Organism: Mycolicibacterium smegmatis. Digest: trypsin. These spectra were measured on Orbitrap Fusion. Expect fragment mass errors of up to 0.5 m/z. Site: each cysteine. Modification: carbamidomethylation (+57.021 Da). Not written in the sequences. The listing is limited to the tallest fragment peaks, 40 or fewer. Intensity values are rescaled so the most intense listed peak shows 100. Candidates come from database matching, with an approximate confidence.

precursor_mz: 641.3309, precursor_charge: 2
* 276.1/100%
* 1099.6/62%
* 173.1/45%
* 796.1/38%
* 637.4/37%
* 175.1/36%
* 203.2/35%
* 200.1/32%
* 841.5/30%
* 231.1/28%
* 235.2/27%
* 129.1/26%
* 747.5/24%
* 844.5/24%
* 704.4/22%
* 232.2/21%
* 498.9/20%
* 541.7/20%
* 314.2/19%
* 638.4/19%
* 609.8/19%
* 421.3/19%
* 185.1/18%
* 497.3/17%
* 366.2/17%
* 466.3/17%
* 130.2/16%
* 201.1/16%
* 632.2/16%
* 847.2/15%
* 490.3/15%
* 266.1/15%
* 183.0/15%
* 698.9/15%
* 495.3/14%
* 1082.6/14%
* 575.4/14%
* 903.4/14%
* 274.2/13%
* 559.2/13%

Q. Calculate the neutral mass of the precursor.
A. Computed: 1280.647 Da. Method: (m/z − 1.00728) × 2.

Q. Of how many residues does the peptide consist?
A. It contains 11 residues.

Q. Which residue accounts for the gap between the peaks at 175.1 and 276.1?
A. The gap equals 101.0 and corresponds to threonine (T), which has a residue mass of 101.0.

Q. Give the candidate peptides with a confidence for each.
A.
#1 AQLQHELADTR [almost certain, 99%]

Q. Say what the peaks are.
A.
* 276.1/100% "y_2"
* 1099.6/62% "unassigned"
* 173.1/45% "unassigned"
* 796.1/38% "unassigned"
* 637.4/37% "unassigned"
* 175.1/36% "y_1"
* 203.2/35% "unassigned"
* 200.1/32% "b_2"
* 841.5/30% "y_7"
* 231.1/28% "unassigned"
* 235.2/27% "unassigned"
* 129.1/26% "unassigned"
* 747.5/24% "unassigned"
* 844.5/24% "unassigned"
* 704.4/22% "y_6"
* 232.2/21% "unassigned"
* 498.9/20% "unassigned"
* 541.7/20% "unassigned"
* 314.2/19% "unassigned"
* 638.4/19% "unassigned"
* 609.8/19% "unassigned"
* 421.3/19% "y_7²⁺"
* 185.1/18% "unassigned"
* 497.3/17% "unassigned"
* 366.2/17% "unassigned"
* 466.3/17% "unassigned"
* 130.2/16% "unassigned"
* 201.1/16% "unassigned"
* 632.2/16% "prec-H2O²⁺"
* 847.2/15% "unassigned"
* 490.3/15% "unassigned"
* 266.1/15% "unassigned"
* 183.0/15% "b_2-NH3"
* 698.9/15% "unassigned"
* 495.3/14% "unassigned"
* 1082.6/14% "y_9"
* 575.4/14% "y_5"
* 903.4/14% "unassigned"
* 274.2/13% "unassigned"
* 559.2/13% "unassigned"

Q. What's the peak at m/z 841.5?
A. m/z 841.5 is identified as y_7, representing the last 7 residues (HELADTR), charge 1+.

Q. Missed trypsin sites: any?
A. Zero missed sites.

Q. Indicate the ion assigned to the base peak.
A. The signal at m/z 276.1 is annotated y_2: the last 2 residues (TR), charge 1+.

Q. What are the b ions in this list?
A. b2.